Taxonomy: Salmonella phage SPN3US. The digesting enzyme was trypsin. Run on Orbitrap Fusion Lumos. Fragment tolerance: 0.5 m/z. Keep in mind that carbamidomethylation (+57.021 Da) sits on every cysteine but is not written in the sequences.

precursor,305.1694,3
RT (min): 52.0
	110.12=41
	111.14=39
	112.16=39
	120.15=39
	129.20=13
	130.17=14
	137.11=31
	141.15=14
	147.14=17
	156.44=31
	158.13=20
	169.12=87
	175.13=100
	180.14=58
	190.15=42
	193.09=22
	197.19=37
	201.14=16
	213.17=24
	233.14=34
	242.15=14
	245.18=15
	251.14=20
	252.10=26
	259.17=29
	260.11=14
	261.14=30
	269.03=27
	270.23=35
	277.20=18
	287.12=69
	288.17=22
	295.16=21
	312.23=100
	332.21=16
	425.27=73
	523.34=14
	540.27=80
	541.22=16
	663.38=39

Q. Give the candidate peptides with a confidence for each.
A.
1. LM(ox)LDIHR - 0.98

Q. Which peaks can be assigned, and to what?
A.
110.12: imm(H)
158.13: y1-NH3
175.13: y1
213.17: y3++
233.14: a2
245.18: b4++
261.14: b2
295.16: y2-NH3
312.23: y2
425.27: y3
540.27: y4
541.22: y4 isotope